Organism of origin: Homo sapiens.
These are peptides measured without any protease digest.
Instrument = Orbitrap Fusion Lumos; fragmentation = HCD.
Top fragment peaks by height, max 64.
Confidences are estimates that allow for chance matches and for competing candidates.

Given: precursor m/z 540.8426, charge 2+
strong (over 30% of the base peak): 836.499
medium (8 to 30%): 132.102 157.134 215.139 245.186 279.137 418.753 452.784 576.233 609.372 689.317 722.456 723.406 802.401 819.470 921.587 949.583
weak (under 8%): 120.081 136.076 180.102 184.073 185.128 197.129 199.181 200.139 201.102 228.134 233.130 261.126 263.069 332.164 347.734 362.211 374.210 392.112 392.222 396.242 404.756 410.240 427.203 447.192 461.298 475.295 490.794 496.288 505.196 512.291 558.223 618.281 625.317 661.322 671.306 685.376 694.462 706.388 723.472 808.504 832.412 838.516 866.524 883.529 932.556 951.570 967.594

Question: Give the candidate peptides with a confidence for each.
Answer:
#1 LPREILNLI	0.99

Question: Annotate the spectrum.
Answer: y1 = 132.102, y2 = 245.186, y8 = 967.594, b4 = 496.288, b5 = 609.372, b6 = 722.456, b7 = 836.499, b7++ = 418.753, b8 = 949.583, b8++ = 475.295, b7-NH3 = 819.470, b7-NH3++ = 410.240, b8-NH3 = 932.556, a6 = 694.462, a7 = 808.504, a8 = 921.587, internal LN-CO = 200.139, internal LN = 228.134

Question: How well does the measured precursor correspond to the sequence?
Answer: Expected m/z 540.8424; deviation +0.3 ppm.

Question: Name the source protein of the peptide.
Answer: Leucine-rich repeat-containing protein 58 (LRRC58, Q96CX6), residues 227 to 235.

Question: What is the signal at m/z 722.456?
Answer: At m/z 722.456: b6, corresponding to the first 6 residues (LPREIL), charge 1+.